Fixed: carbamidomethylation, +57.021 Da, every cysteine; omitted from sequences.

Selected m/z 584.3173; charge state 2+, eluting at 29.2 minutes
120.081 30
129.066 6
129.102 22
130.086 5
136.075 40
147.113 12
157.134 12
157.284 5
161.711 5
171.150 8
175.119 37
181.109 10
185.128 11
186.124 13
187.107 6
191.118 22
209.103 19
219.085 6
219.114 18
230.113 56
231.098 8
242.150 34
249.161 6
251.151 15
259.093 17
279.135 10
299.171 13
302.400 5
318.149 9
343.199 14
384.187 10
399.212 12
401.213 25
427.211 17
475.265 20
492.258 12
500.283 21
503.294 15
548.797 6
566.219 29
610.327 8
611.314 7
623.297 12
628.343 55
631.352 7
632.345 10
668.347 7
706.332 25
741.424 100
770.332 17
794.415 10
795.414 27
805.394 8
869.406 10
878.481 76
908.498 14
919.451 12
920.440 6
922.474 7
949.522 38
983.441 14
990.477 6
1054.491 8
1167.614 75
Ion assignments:
* 175.119 = y(1)
* 401.213 = y(3)
* 500.283 = y(4)
* 628.343 = y(5)
* 741.424 = y(6)
* 878.481 = y(7)
* 949.522 = y(8)
* 475.265 = y(8)(2+)
* 548.797 = y(9)(2+)
* 219.114 = b(2)
* 427.211 = b(4)
* 668.347 = b(6)
* 384.187 = y(3)-17
* 610.327 = y(5)-18
* 611.314 = y(5)-17
* 191.118 = a(2)
* 399.212 = a(4)
* 181.109 = AH-28 internal
* 209.103 = AH internal
* 242.150 = LQ internal
* 251.151 = HL internal
* 120.081 = imm F
Best candidate: AFAHLQVPER 99%
Calculated monoisotopic mass: 1166.6196 Da | Precursor error: +0.3 ppm | Backbone bonds with an ion: 8 of 9 | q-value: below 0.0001 | Source protein: Basement membrane-specific heparan sulfate proteoglycan core protein (HSPG2, P98160) | Protein's organism: Homo sapiens | Order not shown by the fragments: P8-E9
Probably mixed in: LANVM[Oxidation]MGPYR (2+), giving b(2) 185.128, b(3) 299.171, y(4) 492.258, y(5) 623.297, y(6) 770.332, y(7) 869.406, y(8) 983.441

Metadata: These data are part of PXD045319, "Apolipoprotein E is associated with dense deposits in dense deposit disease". The sample was prepared from Homo sapiens. Sample details: material: laser-microdissected glomeruli (FFPE kidney biopsy). Proteolysis: trypsin.